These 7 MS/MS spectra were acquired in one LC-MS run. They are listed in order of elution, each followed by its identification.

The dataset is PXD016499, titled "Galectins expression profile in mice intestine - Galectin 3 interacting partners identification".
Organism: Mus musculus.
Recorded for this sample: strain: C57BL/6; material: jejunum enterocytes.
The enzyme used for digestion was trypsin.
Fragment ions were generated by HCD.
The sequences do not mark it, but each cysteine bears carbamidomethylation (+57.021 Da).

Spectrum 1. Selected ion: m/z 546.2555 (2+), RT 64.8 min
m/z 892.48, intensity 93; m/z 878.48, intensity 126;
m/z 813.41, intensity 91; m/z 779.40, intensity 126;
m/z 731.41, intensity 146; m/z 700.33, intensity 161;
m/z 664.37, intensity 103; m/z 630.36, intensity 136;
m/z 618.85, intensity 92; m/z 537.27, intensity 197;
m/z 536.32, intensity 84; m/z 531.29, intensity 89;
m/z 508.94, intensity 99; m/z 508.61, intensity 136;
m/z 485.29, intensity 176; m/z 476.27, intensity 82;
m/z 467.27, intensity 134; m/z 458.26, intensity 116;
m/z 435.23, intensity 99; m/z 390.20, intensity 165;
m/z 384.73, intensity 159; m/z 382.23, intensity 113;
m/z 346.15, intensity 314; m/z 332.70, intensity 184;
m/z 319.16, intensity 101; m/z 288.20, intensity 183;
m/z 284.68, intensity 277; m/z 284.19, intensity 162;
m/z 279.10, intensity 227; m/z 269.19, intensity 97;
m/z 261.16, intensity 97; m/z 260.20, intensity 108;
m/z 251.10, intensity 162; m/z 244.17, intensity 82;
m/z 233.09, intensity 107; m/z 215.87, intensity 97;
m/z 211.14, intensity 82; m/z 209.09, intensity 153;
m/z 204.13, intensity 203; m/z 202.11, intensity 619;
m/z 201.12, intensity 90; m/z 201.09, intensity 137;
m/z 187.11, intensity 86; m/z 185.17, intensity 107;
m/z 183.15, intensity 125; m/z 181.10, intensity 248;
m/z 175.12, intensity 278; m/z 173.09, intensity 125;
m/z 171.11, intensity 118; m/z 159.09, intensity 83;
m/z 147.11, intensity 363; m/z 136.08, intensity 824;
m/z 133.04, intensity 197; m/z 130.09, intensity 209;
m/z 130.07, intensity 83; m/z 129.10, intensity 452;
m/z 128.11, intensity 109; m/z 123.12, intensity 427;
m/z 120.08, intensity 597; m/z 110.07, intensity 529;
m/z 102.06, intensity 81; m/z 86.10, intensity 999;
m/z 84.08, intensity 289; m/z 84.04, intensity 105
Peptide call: YDIYFADGK
Confidence: high, 99%
PTMs: none
Identified fragments: 84.08: Imm-K-NH3; 86.10: Imm-L/I; 120.08: Imm-F; 129.10: y1-H2O; 130.09: y1-NH3; 136.08: Imm-Y; 147.11: y1; 187.11: y2-NH3; 204.13: y2; 251.10: a2; 279.10: b2; 319.16: y3; 390.20: y4; 537.27: y5; 700.33: y6; 813.41: y7

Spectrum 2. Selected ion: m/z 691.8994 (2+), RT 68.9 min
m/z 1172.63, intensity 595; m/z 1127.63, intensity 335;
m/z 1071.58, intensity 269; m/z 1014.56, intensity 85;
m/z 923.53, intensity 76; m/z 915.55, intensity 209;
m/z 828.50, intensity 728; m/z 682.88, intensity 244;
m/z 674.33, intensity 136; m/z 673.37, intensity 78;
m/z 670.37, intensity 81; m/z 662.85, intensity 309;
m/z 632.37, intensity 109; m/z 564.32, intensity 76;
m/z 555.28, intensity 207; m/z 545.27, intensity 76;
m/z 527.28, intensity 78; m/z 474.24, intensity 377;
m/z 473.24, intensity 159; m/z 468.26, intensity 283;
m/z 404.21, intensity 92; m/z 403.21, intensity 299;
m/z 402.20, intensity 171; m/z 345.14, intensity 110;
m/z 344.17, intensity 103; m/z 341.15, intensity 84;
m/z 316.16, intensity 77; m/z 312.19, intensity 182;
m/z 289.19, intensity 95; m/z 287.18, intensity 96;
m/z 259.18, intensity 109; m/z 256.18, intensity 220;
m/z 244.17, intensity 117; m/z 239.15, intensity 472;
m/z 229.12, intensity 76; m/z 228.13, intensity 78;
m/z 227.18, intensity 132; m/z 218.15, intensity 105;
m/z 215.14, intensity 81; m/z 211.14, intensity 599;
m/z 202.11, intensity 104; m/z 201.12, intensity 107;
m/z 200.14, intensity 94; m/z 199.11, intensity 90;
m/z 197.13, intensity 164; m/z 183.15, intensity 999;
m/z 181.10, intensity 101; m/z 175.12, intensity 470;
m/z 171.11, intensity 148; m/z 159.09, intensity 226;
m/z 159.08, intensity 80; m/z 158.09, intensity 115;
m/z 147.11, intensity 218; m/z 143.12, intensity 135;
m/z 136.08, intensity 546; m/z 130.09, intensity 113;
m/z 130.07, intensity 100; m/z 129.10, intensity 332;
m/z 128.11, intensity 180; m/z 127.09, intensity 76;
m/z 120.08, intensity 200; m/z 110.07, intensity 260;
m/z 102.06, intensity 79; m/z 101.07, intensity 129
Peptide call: VRPDTIIQVWR
Confidence: fairly high, 90%
PTMs: none
Identified fragments: 101.07: Imm-Q; 158.09: y1-NH3; 159.09: Imm-W; 175.12: y1; 239.15: b2-NH3; 256.18: b2; 344.17: y2-NH3; 468.26: b4; 564.32: y9 2+; 915.55: y7; 923.53: b8; 1127.63: y9

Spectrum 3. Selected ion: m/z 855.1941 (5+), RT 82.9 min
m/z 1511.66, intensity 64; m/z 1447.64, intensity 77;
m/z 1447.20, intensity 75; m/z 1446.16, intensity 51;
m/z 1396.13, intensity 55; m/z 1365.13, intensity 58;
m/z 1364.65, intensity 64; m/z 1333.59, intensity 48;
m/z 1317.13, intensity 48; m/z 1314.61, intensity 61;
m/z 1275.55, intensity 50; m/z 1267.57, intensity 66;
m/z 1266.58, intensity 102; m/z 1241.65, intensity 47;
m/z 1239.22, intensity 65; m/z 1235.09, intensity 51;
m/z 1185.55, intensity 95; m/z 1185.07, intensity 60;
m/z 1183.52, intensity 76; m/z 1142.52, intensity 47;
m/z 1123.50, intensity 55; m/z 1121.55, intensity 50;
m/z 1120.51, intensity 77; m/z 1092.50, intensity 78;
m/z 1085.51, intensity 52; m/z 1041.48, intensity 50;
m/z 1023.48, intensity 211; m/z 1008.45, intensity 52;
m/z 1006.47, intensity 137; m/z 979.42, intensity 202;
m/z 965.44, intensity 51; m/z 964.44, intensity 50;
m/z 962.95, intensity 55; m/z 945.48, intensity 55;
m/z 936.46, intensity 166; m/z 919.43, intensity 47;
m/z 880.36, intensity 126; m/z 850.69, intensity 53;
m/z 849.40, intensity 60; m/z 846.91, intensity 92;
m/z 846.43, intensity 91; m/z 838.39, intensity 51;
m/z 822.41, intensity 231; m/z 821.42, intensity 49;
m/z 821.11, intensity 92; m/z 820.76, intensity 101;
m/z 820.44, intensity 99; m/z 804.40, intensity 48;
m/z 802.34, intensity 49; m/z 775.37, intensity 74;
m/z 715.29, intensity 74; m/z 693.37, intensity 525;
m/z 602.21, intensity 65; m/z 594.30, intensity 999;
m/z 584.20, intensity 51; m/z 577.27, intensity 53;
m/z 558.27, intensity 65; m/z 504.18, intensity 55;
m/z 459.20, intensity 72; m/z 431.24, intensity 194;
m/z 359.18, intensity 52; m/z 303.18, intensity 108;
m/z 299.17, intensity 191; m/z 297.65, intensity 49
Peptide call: AQVCVEDISDILEDHAQHHFHPYIAYCSNEVYQQR
Confidence: fairly high, 90%
PTMs: only the fixed ones
Identified fragments: 297.65: y4 2+; 299.17: b3; 303.18: y2; 359.18: internal-VCV; 431.24: y3; 459.20: b4; 504.18: internal-CVED; 558.27: b5; 577.27: y4-NH3; 594.30: y4; 693.37: y5; 802.34: b7; 804.40: y6-H2O; 822.41: y6; 919.43: y7-NH3; 936.46: y7; 964.44: y15 2+; 1006.47: y8-NH3; 1023.48: y8; 1183.52: y9

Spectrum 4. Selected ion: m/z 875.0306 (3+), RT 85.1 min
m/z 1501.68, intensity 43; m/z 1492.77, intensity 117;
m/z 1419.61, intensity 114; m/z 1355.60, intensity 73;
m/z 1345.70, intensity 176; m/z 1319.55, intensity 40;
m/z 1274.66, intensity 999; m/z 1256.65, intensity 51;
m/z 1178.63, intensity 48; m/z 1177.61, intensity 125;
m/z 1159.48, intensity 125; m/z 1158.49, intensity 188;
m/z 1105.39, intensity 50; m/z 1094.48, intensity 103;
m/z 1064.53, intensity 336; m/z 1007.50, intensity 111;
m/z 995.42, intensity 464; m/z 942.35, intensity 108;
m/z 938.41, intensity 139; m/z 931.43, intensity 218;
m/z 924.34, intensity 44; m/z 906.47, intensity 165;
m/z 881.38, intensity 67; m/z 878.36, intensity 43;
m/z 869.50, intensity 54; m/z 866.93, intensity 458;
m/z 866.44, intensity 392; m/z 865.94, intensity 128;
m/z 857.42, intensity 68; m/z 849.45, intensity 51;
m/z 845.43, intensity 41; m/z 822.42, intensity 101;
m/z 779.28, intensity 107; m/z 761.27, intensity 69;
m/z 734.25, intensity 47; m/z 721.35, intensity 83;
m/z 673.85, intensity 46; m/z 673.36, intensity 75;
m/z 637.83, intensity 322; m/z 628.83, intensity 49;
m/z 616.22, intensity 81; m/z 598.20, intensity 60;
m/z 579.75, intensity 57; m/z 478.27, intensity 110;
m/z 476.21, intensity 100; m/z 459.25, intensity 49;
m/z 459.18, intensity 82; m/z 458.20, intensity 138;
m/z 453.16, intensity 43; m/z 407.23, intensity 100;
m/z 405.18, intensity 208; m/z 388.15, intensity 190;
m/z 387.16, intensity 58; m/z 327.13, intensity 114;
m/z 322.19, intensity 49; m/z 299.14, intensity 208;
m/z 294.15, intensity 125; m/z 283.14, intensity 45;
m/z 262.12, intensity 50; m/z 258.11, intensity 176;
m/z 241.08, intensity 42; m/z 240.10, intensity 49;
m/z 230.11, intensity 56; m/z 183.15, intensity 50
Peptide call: YYSSDYYYVGGFYGGCNEALM(ox)K
Confidence: high, 99%
PTMs: oxidation on M21
Identified fragments: 262.12: internal-GGF; 294.15: y2; 299.14: a2; 327.13: b2; 407.23: y3; 453.16: internal-YSSD; 478.27: y4; 579.75: y10 2+; 616.22: b5; 721.35: y6; 779.28: b6; 881.38: y7; 924.34: b7-H2O; 931.43: y9-CH4SO; 938.41: y8; 942.35: b7; 995.42: y9; 1094.48: y10-CH4SO; 1158.49: y10; 1355.60: y13-CH4SO; 1419.61: y13

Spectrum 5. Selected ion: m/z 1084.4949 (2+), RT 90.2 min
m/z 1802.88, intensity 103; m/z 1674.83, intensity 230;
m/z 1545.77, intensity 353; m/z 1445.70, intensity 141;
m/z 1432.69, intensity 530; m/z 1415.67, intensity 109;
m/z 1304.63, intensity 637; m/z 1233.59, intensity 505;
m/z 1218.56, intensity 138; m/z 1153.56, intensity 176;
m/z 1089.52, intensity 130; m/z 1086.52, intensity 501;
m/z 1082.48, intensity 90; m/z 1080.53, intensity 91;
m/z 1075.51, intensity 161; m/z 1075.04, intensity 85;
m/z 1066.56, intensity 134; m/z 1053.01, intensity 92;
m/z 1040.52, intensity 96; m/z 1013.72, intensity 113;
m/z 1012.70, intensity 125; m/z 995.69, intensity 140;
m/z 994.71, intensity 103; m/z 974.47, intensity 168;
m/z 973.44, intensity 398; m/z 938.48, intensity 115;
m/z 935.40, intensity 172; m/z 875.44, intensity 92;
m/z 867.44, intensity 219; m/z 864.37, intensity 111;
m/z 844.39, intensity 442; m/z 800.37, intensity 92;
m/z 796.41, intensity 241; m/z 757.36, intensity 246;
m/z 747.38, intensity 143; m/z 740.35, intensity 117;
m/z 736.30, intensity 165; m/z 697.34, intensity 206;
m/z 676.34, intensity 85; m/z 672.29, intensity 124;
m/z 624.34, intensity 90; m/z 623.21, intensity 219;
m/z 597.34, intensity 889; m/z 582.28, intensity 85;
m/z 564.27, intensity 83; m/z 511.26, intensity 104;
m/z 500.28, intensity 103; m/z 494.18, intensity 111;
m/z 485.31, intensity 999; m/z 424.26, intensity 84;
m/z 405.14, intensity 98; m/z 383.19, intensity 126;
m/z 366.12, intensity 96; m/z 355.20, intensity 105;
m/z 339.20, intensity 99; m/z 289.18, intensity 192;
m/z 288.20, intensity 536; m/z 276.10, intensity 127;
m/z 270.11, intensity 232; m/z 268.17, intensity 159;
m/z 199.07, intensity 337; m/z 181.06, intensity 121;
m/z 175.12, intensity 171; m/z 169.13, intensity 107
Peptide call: AM(ox)M(ox)QELQAFLESCPPDLR
Confidence: high, 99%
PTMs: oxidation on M2 and oxidation on M3
Identified fragments: 175.12: y1; 276.10: internal-M(ox)Q; 288.20: y2; 366.12: b3; 405.14: internal-M(ox)QE; 494.18: b4; 500.28: y4; 597.34: y5; 623.21: b5; 736.30: b6; 757.36: y6; 844.39: y7; 864.37: b7; 935.40: b8; 973.44: y8; 1075.51: precursor-H2O 2+; 1082.48: b9; 1086.52: y9; 1233.59: y10; 1304.63: y11; 1415.67: y12-NH3; 1432.69: y12; 1545.77: y13; 1674.83: y14; 1802.88: y15

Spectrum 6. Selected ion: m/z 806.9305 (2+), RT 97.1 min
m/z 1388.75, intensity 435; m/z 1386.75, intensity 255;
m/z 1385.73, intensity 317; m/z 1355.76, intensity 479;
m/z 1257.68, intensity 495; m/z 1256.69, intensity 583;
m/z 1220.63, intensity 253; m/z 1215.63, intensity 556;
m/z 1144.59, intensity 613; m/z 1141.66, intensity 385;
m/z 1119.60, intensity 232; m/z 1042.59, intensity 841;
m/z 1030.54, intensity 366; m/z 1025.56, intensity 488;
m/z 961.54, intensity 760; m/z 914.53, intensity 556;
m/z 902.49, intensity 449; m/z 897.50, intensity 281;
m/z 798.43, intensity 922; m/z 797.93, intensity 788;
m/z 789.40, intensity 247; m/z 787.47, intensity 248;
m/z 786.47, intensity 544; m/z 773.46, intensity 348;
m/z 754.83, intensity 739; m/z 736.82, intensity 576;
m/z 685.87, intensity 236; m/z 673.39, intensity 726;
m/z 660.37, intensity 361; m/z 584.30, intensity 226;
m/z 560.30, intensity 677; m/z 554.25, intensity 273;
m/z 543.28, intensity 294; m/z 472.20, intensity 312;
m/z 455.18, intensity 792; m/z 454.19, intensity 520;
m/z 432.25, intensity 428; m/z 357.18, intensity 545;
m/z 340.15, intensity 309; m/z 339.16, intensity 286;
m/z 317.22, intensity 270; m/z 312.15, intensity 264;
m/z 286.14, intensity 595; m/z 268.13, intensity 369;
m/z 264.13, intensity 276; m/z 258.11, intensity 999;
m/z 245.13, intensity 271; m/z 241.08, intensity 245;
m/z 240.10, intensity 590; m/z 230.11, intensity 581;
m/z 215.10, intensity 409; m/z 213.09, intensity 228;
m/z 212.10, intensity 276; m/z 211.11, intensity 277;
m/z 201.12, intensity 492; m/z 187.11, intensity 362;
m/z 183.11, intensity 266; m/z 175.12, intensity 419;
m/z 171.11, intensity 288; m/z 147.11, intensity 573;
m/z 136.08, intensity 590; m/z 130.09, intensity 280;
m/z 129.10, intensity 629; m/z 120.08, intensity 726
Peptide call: QEVDVQQLIQDAVK
Confidence: high, 99%
PTMs: none
Identified fragments: 129.10: y1-H2O; 130.09: y1-NH3; 147.11: y1; 171.11: internal-AV; 187.11: internal-VD-CO; 215.10: internal-VD; 230.11: a2; 240.10: b2-H2O; 241.08: b2-NH3; 258.11: b2; 286.14: internal-DAV; 317.22: y3; 339.16: b3-H2O; 340.15: b3-NH3; 357.18: b3; 432.25: y4; 454.19: b4-H2O; 455.18: b4-NH3; 472.20: b4; 543.28: y5-NH3; 554.25: b5-NH3; 560.30: y5; 673.39: y6; 786.47: y7; 797.93: precursor-H2O 2+; 798.43: precursor-NH3 2+; 897.50: y8-NH3; 914.53: y8; 1025.56: y9-NH3; 1042.59: y9; 1141.66: y10; 1256.69: y11; 1355.76: y12

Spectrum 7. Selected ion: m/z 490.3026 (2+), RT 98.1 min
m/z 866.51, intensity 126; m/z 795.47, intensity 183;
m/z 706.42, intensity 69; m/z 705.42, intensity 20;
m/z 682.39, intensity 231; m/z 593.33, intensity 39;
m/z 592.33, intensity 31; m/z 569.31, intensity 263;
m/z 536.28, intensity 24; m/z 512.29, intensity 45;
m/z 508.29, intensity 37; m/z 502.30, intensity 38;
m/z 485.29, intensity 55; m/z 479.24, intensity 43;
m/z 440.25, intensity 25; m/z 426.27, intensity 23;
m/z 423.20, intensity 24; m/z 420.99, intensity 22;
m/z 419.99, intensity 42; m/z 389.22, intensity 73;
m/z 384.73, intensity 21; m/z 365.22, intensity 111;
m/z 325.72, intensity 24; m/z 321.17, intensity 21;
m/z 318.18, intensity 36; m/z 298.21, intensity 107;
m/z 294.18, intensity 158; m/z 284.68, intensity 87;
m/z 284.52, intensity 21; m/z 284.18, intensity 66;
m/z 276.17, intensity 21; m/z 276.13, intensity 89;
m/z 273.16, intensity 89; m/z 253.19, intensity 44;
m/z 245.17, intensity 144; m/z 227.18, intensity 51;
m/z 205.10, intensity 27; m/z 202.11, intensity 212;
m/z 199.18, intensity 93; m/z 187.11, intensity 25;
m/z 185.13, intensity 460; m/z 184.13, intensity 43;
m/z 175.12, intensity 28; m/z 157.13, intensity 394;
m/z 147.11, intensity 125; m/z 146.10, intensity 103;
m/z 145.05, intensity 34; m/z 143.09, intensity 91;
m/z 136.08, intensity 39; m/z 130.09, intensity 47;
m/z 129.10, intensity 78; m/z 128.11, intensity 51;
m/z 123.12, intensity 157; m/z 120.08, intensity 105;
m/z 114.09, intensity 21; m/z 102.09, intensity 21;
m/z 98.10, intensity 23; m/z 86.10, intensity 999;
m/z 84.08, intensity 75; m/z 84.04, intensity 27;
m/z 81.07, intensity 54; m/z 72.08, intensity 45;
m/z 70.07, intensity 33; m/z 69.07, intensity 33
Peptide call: IAILGFAFK
Confidence: high, 99%
PTMs: none
Identified fragments: 84.08: Imm-K-NH3; 86.10: Imm-L/I; 120.08: Imm-F; 129.10: y1-H2O; 130.09: y1-NH3; 147.11: y1; 157.13: a2; 185.13: b2; 199.18: internal-IL-CO; 205.10: internal-GF; 227.18: internal-IL; 276.13: internal-GFA; 276.17: y2-H2O; 294.18: y2; 298.21: b3; 318.18: internal-LGF; 365.22: y3; 389.22: internal-LGFA; 423.20: internal-GFAF; 512.29: y4; 569.31: y5; 682.39: y6; 795.47: y7; 866.51: y8